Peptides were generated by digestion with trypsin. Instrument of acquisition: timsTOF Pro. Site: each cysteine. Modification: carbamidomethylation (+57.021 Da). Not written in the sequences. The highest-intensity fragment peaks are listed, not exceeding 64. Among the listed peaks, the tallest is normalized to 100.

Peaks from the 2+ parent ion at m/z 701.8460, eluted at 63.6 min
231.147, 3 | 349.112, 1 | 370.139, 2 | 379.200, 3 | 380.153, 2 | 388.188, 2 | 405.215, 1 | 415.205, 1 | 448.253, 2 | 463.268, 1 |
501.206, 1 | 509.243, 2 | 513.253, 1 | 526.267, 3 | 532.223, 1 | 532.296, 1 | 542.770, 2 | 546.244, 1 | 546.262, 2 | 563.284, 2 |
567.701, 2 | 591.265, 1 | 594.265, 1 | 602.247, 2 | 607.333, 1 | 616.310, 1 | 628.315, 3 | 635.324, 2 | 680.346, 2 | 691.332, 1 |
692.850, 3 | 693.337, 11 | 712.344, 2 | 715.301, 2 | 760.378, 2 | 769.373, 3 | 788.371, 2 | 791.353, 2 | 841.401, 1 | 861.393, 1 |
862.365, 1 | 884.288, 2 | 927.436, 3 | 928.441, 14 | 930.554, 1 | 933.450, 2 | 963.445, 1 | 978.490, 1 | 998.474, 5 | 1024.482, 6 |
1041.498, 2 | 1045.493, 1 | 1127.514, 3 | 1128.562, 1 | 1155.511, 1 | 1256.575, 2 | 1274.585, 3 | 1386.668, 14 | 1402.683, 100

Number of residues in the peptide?
Residue count: 12.

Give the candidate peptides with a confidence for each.
KFEASAGWFMTK [99%]

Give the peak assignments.
parent = 1402.683 | parent-NH3²⁺ = 693.337 | b9 = 1024.482 | y9 = 998.474 | y10 = 1127.514 | y4 = 526.267 | y3 = 379.200 | parent-H2O²⁺ = 692.850 | y11 = 1274.585 | y8 = 927.436 | y6 = 769.373 | b5 = 563.284 | b5-NH3 = 546.262 | y5 = 712.344 | y4-NH3 = 509.243 | b11 = 1256.575 | b3-NH3 = 388.188 | b6-H2O = 616.310 | b10 = 1155.511 | b7 = 691.332 | b3 = 405.215

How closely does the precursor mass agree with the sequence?
The calculated m/z comes out at 701.8448, for an error of +1.7 ppm.

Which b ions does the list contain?
b3, b5, b7, b9, b10 and b11.